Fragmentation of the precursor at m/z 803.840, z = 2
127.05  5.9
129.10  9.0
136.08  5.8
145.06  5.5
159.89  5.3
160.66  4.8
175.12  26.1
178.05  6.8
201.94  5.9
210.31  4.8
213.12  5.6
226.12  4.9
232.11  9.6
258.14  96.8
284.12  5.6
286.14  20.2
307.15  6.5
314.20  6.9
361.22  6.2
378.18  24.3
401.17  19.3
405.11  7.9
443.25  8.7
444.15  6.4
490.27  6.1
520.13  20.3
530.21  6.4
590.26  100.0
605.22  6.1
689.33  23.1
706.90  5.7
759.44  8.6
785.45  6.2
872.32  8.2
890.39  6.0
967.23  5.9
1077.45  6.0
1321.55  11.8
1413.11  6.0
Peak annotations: 307.15: y2 +C(cam)K; 378.18: y3 +A; 590.26: y5 +PD; 689.33: y6 +V; 1321.55: y11; 286.14: b2 +(cam)-DI; 401.17: b3 +D; 530.21: b4 +E; 129.10: y1-H2O; 145.06: a1; 258.14: a2; 284.12: int PDA; 405.11: int DEC(cam); 444.15: int PDAC(cam); 520.13: int DEC(cam)D
Hits: {"(cam)-DIDEC(cam)DIVPDAC(cam)K": "60%", "D(cam)IDEC(cam)DIVPDAC(cam)K": "10%"}

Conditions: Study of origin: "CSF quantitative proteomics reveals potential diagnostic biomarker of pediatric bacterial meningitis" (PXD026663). organism=Homo sapiens. Proteins were subjected to digestion with trypsin. For these measurements the instrument was Q Exactive. Charge deconvolution was applied to those fragments whose charge was readable.